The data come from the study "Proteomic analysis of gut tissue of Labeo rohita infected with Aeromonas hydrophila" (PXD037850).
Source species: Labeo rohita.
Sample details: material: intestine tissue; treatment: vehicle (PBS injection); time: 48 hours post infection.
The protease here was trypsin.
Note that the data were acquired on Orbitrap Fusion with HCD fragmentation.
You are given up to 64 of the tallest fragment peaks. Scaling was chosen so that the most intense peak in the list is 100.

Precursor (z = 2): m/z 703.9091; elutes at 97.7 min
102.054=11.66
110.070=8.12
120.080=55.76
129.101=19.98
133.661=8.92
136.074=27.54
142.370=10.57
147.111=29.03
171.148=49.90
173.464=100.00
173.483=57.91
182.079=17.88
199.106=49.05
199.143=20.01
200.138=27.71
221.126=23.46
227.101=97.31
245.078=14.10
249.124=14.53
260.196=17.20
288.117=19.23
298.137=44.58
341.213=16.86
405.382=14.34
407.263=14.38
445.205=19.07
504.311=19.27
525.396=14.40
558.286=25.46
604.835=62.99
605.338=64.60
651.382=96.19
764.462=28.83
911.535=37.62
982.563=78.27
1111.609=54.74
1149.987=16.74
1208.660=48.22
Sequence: VVPEAFLPFFIK
Estimated probability: 99%
Other possibilities: n/a
Molecular formula: C73H107N13O15 | Calculated mass: 1405.8010 Da | Share of listed intensity explained: 69%
Identified fragments:
ion	m/z
imm(E)	102.054
imm(F)	120.080
y1-H2O	129.101
y1	147.111
a2	171.148
internal PE-CO	199.106
b2	199.143
internal PE	227.101
y2	260.196
internal PEA	298.137
y3	407.263
internal PEAF	445.205
internal PEAFL	558.286
y10++	604.835
y10++ iso1	605.338
y5	651.382
y6	764.462
y7	911.535
y8	982.563
y9	1111.609
y10	1208.660